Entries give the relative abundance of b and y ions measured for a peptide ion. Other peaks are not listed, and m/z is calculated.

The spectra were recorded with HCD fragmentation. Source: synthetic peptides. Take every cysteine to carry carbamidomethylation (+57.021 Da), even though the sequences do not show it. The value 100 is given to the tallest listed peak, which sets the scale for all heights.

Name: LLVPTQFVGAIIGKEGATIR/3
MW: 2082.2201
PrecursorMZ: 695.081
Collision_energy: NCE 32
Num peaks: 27
175.12 4 y1
227.18 100 b2
326.24 9 b3
389.25 1 y3
416.24 3 y8++
460.29 1 y4
472.78 3 y9++
517.31 9 y5
529.32 1 y10++
593.35 9 y12++
642.89 9 y13++
646.35 8 y6
716.42 20 y14++
774.45 4 y7
780.45 17 y15++
830.97 18 y16++
831.47 40 y8
879.50 93 y17++
929.03 18 y18++
944.55 16 y9
985.58 2 y19++
1026.60 1 b10
1057.64 7 y10
1128.67 4 y11
1185.69 23 y12
1284.76 7 y13
1431.83 3 y14

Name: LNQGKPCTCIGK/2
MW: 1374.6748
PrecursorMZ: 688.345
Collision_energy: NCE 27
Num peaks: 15
147.11 8 y1
204.13 23 y2
228.13 15 b2
356.19 14 b3
413.21 9 b4
477.25 8 y4
541.31 12 b5
574.78 22 y10++
578.30 5 y5
615.29 4 b11++
631.80 22 y11++
835.38 100 y7
963.48 5 y8
1020.50 20 y9
1172.56 17 b10

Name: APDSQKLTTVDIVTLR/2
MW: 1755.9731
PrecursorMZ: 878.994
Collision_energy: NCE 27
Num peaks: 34
169.10 6 b2
175.12 19 y1
284.12 12 b3
288.20 4 y2
371.16 10 b4
389.25 13 y3
488.32 12 y4
499.21 36 b5
578.80 2 b11++
601.40 47 y5
627.31 41 b6
629.89 13 y11++
635.34 2 b12++
693.92 3 y12++
716.43 24 y6
737.44 42 y13++
740.39 42 b7
794.95 28 y14++
815.50 19 y7
841.44 16 b8
843.48 48 y15++
916.55 40 y8
942.49 5 b9
1017.59 100 y9
1041.56 9 b10
1130.68 90 y10
1156.58 14 b11
1258.77 40 y11
1269.67 3 b12
1368.74 5 b13
1386.83 6 y12
1473.86 4 y13
1582.87 2 b15
1588.89 7 y14

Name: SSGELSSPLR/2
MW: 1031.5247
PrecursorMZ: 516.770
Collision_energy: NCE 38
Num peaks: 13
175.07 20 b2
175.12 24 y1
232.09 8 b3
288.20 2 y2
361.14 11 b4
385.26 20 y3
472.29 31 y4
474.22 1 b5
559.32 100 y5
672.40 71 y6
801.45 12 y7
858.47 44 y8
945.50 3 y9

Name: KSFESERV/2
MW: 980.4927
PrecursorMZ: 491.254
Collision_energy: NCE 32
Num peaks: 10
118.09 1 y1
216.13 5 b2
274.19 4 y2
403.23 2 y3
432.71 4 b7++
490.26 16 y4
492.25 1 b4
619.30 17 y5
766.37 45 y6
853.41 100 y7

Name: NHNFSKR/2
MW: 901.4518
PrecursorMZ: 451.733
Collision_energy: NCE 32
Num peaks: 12
175.12 32 y1
252.11 67 b2
303.21 3 y2
326.18 2 y5++
366.15 7 b3
390.25 12 y3
394.71 62 y6++
513.22 3 b4
537.31 36 y4
651.36 100 y5
728.35 1 b6
788.42 2 y6

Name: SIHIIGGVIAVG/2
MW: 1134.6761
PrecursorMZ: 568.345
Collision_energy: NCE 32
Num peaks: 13
175.11 21 y2
246.14 3 y3
338.18 13 b3
389.23 7 b8++
445.78 10 b9++
451.27 19 b4
481.30 3 b10++
564.35 12 b5
621.37 6 b6
678.39 18 b7
777.46 100 b8
890.55 41 b9
961.58 43 b10

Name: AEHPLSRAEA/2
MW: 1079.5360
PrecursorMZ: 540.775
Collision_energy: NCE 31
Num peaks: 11
201.09 2 b2
338.15 27 b3
372.21 7 y7++
431.73 10 b8++
440.74 28 y8++
496.25 4 b9++
505.26 4 y9++
533.27 6 y5
646.35 7 y6
743.40 100 y7
880.46 4 y8

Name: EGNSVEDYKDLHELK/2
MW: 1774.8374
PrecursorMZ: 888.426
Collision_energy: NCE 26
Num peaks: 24
147.11 27 y1
260.20 65 y2
301.11 16 b3
388.15 20 b4
389.24 27 y3
526.30 39 y4
639.38 52 y5
645.32 13 y10++
694.31 16 b12++
731.28 24 b7
738.37 32 y12++
754.41 31 y6
758.83 78 b13++
795.39 18 y13++
815.37 47 b14++
823.90 20 y14++
882.50 29 y7
1045.57 49 y8
1137.47 33 b10
1160.59 47 y9
1250.55 13 b11
1289.64 100 y10
1387.61 21 b12
1516.66 25 b13

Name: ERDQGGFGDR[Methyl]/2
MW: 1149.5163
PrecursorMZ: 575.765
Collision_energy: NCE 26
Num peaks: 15
189.13 75 y1
286.15 13 b2
304.16 8 y2
361.18 5 y3
401.18 27 b3
508.25 3 y4
511.24 100 y9++
529.24 2 b4
565.27 6 y5
586.26 3 b5
622.29 13 y6
750.35 24 y7
847.37 9 b8
865.38 19 y8
962.40 69 b9

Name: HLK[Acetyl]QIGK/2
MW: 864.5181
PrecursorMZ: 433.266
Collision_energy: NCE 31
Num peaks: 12
147.11 64 y1
204.13 81 y2
251.15 55 b2
275.16 18 b4++
317.22 51 y3
421.26 29 b3
445.28 5 y4
549.31 100 b4
615.38 52 y5
662.40 28 b5
719.42 20 b6
728.47 55 y6

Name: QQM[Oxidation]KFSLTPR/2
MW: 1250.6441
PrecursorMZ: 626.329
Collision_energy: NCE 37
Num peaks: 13
175.12 28 y1
257.12 10 b2
272.17 32 y2
340.17 2 b5++
373.22 18 y3
424.75 5 y7++
486.30 16 y4
562.30 12 y9++
573.34 78 y5
720.40 100 y6
848.50 39 y7
995.53 11 y8
1077.54 2 b9

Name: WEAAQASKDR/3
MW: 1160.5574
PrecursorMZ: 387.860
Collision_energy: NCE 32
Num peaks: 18
175.12 44 y1
209.62 2 y3++
253.14 9 y4++
288.66 8 y5++
290.15 22 y2
316.13 5 b2
352.69 10 y6++
387.17 2 b3
388.21 26 y7++
418.24 21 y3
423.73 16 y8++
458.20 10 b4
488.25 13 y9++
505.27 70 y4
576.31 100 y5
704.37 27 y6
775.41 19 y7
846.44 2 y8